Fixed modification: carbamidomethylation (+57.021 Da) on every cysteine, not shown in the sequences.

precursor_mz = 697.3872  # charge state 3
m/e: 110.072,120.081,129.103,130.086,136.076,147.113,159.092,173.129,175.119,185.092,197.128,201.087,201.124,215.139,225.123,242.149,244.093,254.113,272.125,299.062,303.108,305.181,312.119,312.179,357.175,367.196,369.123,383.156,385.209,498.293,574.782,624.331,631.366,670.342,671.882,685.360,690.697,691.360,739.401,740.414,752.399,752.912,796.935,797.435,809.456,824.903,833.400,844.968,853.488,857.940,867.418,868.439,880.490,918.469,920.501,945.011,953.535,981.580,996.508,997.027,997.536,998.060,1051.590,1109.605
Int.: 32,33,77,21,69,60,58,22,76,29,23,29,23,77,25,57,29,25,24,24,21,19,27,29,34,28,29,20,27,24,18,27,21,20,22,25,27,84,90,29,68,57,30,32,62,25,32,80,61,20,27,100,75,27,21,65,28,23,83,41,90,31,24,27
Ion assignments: {"110.072": "immonium H", "159.092": "immonium W", "175.119": "y1", "185.092": "b2", "254.113": "b3-H2O", "272.125": "b3", "305.181": "b6-NH3++", "312.179": "y2", "367.196": "b4-H2O", "385.209": "b4", "498.293": "b5", "739.401": "y5", "796.935": "y12++", "797.435": "y12++ iso1", "844.968": "y13-NH3++", "853.488": "y13++", "868.439": "y6", "945.011": "y15-NH3++", "953.535": "y15++", "981.580": "b9", "996.508": "y7"}
Best hit: PSSLLKLNQLQEWQLHR (confidence 99%)
Molecular formula: C94H152N28O26
Precursor error: -1.7 ppm
From protein: Leucine-rich repeat-containing protein 39 (LRRC39, Q96DD0)
Precursor neutral mass: 2089.140 Da
Order not fixed by the main ion series: P1-S2, K6-Q9, W13-L15

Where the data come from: Species sampled: Homo sapiens. Fragment ions were generated by HCD.